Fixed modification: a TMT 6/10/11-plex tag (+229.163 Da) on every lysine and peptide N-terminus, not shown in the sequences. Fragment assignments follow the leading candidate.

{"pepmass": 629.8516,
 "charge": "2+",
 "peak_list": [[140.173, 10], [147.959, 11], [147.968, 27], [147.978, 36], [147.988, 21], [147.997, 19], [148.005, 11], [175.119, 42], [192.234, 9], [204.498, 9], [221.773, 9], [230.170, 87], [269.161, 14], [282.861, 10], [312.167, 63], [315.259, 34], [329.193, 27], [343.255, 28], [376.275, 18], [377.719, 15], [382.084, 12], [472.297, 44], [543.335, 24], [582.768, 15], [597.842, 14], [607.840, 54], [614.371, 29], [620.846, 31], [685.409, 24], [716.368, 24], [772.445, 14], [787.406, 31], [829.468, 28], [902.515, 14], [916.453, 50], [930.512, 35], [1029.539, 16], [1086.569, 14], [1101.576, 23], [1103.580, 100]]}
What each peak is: y_1+ +R (175.119) | y_3+ +PG (329.193) | y_8+ (716.368) | y_9+ +A (787.406) | y_10+ +E (916.453) | b_1+ +L (343.255) | b_2+ +E (472.297) | b_3+ +A (543.335) | b_4+ +A (614.371) | b_5+ +A (685.409) | b_6+ +S (772.445) | b_7+ +G (829.468) | b_8+ +T (930.512) | y_3-NH3+ (312.167) | a_1+ (315.259) | a_8+ (902.515) | precursor-H2O++ (620.846) | tag ion (230.170)
Likeliest peptide: LEAAASGTPGR
Estimated confidence: 99%
Modified residues: only the fixed ones
Elemental formula: C50[13C]4H92N15[15N]O18
Bond coverage: 9 of 10
Protein match: Junction mediating and regulatory protein, p53 cofactor (JMY, A0A8C0NFE7)
Position in protein: 90-100
Species: Canis lupus

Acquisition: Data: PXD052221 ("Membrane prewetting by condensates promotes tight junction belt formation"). Organism(s): Canis lupus familiaris. Conditions of this sample: strain: MDCK-II. Cleaved with trypsin. Recorded on Orbitrap Fusion Lumos.